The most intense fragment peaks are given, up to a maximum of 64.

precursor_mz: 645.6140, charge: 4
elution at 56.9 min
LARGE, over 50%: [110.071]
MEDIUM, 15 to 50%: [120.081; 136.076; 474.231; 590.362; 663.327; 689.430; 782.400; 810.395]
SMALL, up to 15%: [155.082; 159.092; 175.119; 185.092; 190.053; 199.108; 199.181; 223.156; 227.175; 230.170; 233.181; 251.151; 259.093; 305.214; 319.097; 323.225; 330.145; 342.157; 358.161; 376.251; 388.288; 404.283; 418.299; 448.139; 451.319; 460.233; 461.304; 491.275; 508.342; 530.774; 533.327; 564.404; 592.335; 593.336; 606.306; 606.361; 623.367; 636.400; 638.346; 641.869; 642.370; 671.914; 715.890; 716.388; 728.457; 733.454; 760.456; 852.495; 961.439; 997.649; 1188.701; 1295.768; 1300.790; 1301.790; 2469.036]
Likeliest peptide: (tmtpro)-ADDGFHLLLM(ox)TPK(tmtpro)PMIR (60%) or (tmtpro)-ADDGFHLLLMTPK(tmtpro)PM(ox)IR (40%)
From protein: Nucleolar protein 6 (NOL6, Q9H6R4)
Protein's organism: Homo sapiens
Precursor neutral mass: 2578.427 Da
Peak assignments, taking the likeliest candidate: imm. H (110.071); imm. F (120.081); y(1) (175.119); int TP (199.108); int LL-CO (199.181); int HL-CO (223.156); int LL (227.175); int HL (251.151); cleaved tag (305.214); int GFH (342.157); b(1) (376.251); b(6)++ (474.231); b(2) (491.275); b(7)++ (530.774); b(3) (606.306); b(4) (663.327); y(10)-CH4SO++ (728.457); y(10)++ (760.456); a(5) (782.400); b(5) (810.395)

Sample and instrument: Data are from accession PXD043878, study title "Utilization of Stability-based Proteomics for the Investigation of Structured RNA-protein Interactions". The sample was taken from Homo sapiens. Peptides were generated by digestion with trypsin. Setup: Orbitrap Exploris 480, HCD.